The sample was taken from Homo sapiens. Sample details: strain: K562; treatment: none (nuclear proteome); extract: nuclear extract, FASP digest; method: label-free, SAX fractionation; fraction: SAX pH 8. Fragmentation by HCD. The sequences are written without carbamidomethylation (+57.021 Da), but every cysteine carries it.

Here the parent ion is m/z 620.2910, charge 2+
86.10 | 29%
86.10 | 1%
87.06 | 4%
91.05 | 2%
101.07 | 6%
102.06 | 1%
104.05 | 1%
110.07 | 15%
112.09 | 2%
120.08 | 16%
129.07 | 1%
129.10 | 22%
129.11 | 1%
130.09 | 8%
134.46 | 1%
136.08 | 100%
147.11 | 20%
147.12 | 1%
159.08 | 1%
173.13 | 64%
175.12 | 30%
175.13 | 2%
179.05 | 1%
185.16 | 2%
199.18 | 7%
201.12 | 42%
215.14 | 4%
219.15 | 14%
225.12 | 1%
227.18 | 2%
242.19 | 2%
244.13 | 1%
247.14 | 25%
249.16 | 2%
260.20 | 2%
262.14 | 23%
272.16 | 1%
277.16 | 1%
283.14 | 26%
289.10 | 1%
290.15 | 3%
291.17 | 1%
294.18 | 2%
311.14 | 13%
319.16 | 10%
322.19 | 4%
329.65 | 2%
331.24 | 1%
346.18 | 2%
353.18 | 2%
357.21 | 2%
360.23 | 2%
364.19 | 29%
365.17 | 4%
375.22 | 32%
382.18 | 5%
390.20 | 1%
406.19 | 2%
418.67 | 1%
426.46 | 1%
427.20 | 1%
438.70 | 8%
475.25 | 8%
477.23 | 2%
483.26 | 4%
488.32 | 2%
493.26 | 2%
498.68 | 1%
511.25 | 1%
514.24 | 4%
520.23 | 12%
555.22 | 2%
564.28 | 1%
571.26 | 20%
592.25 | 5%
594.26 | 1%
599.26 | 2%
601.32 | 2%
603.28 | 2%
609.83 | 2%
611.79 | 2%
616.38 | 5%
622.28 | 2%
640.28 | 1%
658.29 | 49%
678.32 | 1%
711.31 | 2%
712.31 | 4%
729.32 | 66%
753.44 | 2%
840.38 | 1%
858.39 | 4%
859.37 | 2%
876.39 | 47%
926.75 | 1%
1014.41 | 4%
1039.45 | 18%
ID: SLYFASGSHDR - 0.99
Theoretical neutral mass: 1238.5680 Da
Intensity explained: 69%
Bond coverage: 9 of 10
From protein: TAF5-like RNA polymerase II p300/CBP-associated factor-associated factor 65 kDa subunit 5L (TAF5L, O75529)
Protein positions: 396-406
Organism: Homo sapiens
Neutral mass: 1238.567 Da
Residues whose order the peaks leave open: S1-L2
Ion assignments: immonium L/I = 86.10; immonium H = 110.07; immonium R-NH3 = 112.09; immonium F = 120.08; immonium Y = 136.08; int AS = 159.08; a2 = 173.13; y1 = 175.12; b2 = 201.12; int LY-CO = 249.16; int LY = 277.16; int YF-CO = 283.14; y2 = 290.15; int YF = 311.14; y6 2+ = 329.65; b3-H2O = 346.18; b3 = 364.19; y7 2+ = 365.17; int YFA = 382.18; y3 = 427.20; y8 2+ = 438.70; b4 = 511.25; y4 = 514.24; y9 2+ = 520.23; b5-H2O = 564.28; y5 = 571.26; y6-H2O = 640.28; y6 = 658.29; y7-H2O = 711.31; y7 = 729.32; y8-NH3 = 859.37; y8 = 876.39; y9 = 1039.45